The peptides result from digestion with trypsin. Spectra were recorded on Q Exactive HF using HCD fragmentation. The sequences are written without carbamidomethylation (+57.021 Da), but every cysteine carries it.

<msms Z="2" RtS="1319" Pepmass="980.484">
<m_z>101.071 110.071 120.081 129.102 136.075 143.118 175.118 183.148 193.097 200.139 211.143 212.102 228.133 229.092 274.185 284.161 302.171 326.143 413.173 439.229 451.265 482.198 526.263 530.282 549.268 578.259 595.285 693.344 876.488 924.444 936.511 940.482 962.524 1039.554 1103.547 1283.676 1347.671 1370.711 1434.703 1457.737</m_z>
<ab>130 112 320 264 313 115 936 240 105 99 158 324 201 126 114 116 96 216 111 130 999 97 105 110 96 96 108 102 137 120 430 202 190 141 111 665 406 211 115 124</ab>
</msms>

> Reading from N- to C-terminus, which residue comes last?
R, arginine.

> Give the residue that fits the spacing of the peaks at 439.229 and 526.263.
Subtraction gives 87.034, which matches the residue mass of serine (S) (87.032).

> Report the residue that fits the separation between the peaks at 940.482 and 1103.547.
The observed gap, 163.065, agrees with the residue mass of tyrosine (Y), 163.063.

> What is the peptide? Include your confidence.
LPNNSSPFYSTM[Oxidation]AFLVR
Assignment confidence: secure, 99%
Runners-up: nothing close

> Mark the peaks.
175.118 [y1] | 1283.676 [y11-CH4SO] | 1347.671 [y11] | 120.081 [imm F] | 136.075 [imm Y] | 183.148 [a2] | 326.143 [int PNN] | 1370.711 [y12-CH4SO] | 940.482 [y8] | 211.143 [b2] | 1039.554 [y9-CH4SO] | 876.488 [y8-CH4SO] | 439.229 [b4] | 1457.737 [y13-CH4SO] | 1434.703 [y12] | 274.185 [y2] | 1103.547 [y9] | 595.285 [b6-H2O] | 526.263 [b5]

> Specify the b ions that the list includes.
b2, b4 and b5.